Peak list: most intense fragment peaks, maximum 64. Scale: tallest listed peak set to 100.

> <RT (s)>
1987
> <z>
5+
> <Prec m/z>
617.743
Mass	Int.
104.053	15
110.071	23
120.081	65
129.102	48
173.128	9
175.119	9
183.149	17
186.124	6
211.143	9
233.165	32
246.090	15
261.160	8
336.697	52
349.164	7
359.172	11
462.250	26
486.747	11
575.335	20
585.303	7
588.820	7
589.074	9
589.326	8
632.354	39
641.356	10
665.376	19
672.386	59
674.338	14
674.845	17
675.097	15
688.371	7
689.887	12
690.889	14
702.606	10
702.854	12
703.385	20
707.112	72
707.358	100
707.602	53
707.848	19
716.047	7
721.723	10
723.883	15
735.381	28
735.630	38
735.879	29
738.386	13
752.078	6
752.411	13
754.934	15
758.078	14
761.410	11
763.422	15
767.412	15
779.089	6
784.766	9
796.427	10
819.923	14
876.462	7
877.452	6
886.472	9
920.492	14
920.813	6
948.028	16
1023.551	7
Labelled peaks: y1 +R (175.119), y3 +CA (349.164), y4 +I (462.250), y5 +L (575.335), y6 +P (672.386), y6^2 (336.697), y14^2 (723.883), y25^3 (886.472), b13^2 (689.887), b14^2 +F (763.422), b21^3 (721.723), b22^3 +H (767.412), b2-NH3 (211.143), H immonium (110.071), F immonium (120.081)
Candidates: {"KVVTGSDIPRPDLFISAGHATHIPLICAR": "probable"}
Protein match: Nucleoside-diphosphate sugar epimerase (Amuc_0441, B2UNG7) | Protein's organism: Akkermansia muciniphila | Precursor neutral mass: 3083.679 Da

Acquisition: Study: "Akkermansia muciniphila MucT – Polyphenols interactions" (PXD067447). This one is from Akkermansia muciniphila ATCC BAA-835. Conditions of this sample: strain: MucT (ATCC BAA-835); material: cells; medium: basal medium; treatment: vehicle control; time: 21 h. The peptides result from digestion with trypsin. The instrument in this experiment was Orbitrap Exploris 480; ions were fragmented by HCD.